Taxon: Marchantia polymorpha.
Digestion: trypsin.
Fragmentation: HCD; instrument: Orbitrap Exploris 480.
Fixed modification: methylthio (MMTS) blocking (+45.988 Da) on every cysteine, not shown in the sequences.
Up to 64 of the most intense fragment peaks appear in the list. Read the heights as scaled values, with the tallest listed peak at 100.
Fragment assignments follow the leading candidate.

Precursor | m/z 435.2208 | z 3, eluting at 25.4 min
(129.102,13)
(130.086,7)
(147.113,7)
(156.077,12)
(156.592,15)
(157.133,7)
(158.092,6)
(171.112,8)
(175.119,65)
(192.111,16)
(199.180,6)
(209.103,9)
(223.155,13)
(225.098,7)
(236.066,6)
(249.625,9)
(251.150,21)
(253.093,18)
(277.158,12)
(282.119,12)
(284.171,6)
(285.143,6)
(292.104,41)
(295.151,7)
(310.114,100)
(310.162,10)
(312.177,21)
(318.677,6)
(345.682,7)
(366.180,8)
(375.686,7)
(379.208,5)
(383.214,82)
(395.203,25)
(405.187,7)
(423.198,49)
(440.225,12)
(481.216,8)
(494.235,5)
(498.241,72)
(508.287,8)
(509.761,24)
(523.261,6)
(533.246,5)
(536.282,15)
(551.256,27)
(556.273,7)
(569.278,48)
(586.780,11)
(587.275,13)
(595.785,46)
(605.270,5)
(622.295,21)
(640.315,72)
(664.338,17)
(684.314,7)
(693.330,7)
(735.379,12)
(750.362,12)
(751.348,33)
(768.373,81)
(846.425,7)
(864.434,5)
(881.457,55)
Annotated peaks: 175.119: y1; 312.177: y2; 156.592: y2 2+; 383.214: y3; 192.111: y3 2+; 498.241: y4; 249.625: y4 2+; 569.278: y5; 285.143: y5 2+; 640.315: y6; 768.373: y7; 881.457: y8; 509.761: y9 2+; 595.785: y11 2+; 171.112: b2; 423.198: b4; 536.282: b5; 664.338: b6; 735.379: b7; 158.092: y1-NH3; 295.151: y2-NH3; 481.216: y4-NH3; 750.362: y7-H2O; 751.348: y7-NH3; 375.686: y7-H2O 2+; 864.434: y8-NH3; 586.780: y11-H2O 2+; 587.275: y11-NH3 2+; 405.187: b4-H2O; 395.203: a4; 508.287: a5; 209.103: internal AH; 223.155: internal HL-CO; 225.098: internal DH-CO; 251.150: internal HL; 253.093: internal DH; 310.114: internal GDH; 379.208: internal HLQ; 494.235: internal DHLQ
Sequence: IGDHLQAADAHR - secure, 99%
Mods: none
Cleavages seen: 11 of 11
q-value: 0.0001
Order not fixed by the main ion series: none